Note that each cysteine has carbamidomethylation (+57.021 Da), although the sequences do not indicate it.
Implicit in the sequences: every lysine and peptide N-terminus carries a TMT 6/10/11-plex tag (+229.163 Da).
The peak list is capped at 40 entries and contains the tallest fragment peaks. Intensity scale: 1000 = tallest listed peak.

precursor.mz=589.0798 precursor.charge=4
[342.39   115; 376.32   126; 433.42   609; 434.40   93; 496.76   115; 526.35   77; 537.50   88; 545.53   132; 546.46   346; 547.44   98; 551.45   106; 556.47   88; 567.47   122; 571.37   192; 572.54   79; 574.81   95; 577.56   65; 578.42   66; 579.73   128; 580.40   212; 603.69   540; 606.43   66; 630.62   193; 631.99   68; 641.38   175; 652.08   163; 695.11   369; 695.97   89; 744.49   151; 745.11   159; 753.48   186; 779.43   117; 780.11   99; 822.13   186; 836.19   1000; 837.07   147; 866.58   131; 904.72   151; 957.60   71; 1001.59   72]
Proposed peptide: AFTGFIVEADTPGIHIGK plus a sodium ion in place of a proton (+21.982 Da), site not determined
Posterior probability: 0.90
Precursor neutral mass: 2352.290 Da
Peak identities:
[342.39   115 = y4 2+; 376.32   126 = y1; 433.42   609 = y2; 434.40   93 = y2 iso1; 496.76   115 = y12 3+; 526.35   77 = y8 2+; 537.50   88 = unknown; 545.53   132 = unknown; 546.46   346 = y3; 547.44   98 = y3 iso1; 551.45   106 = unknown; 556.47   88 = unknown; 567.47   122 = unknown; 571.37   192 = unknown; 572.54   79 = unknown; 574.81   95 = unknown; 577.56   65 = unknown; 578.42   66 = a4; 579.73   128 = unknown; 580.40   212 = unknown; 603.69   540 = unknown; 606.43   66 = b4; 630.62   193 = y10 2+; 631.99   68 = unknown; 641.38   175 = unknown; 652.08   163 = b10 2+; 695.11   369 = y11 2+; 695.97   89 = unknown; 744.49   151 = y12 2+; 745.11   159 = unknown; 753.48   186 = b5; 779.43   117 = b13 2+; 780.11   99 = unknown; 822.13   186 = unknown; 836.19   1000 = b14 2+; 837.07   147 = unknown; 866.58   131 = b6; 904.72   151 = b15 2+; 957.60   71 = unknown; 1001.59   72 = unknown]

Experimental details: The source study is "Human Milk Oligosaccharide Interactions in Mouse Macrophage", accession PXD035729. Sample: Mus musculus. Recorded for this sample: strain: RAW 264.7; material: macrophage cells; extract: streptavidin enrichment of probe-crosslinked proteins. Digestion protease: trypsin. The fragmentation method was CID. Fragment masses are of low resolution, good to about 0.5 m/z.